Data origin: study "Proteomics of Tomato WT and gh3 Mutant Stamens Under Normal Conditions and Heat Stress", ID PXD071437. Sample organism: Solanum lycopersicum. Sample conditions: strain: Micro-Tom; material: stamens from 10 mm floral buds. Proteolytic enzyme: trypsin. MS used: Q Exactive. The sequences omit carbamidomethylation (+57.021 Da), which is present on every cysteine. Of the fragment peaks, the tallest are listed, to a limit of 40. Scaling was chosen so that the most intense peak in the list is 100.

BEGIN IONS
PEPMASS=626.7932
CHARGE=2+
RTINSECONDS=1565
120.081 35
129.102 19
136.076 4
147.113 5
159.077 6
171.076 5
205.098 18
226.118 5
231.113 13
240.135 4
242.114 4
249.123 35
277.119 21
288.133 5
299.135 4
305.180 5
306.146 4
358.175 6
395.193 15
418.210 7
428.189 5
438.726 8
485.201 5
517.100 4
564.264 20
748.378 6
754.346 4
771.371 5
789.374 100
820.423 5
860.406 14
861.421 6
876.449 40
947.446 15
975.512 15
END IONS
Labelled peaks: imm(F) = 120.081; y1-H2O = 129.102; y1 = 147.113; int GT = 159.077; b2 = 205.098; int PQ = 226.118; b3-H2O = 288.133; y3 = 305.180; b3 = 306.146; y8++ = 395.193; int PQGSD = 485.201; y6 = 564.264; y8-H2O = 771.371; y8 = 789.374; y9 = 860.406; y10 = 947.446
Suggested sequence: FGTSAPQGSDASK (prob. 0.99)
Theoretical neutral mass: 1251.5731 Da
Residues whose order the peaks leave open: F1-G2, P6-Q7, G8-D10, A11-S12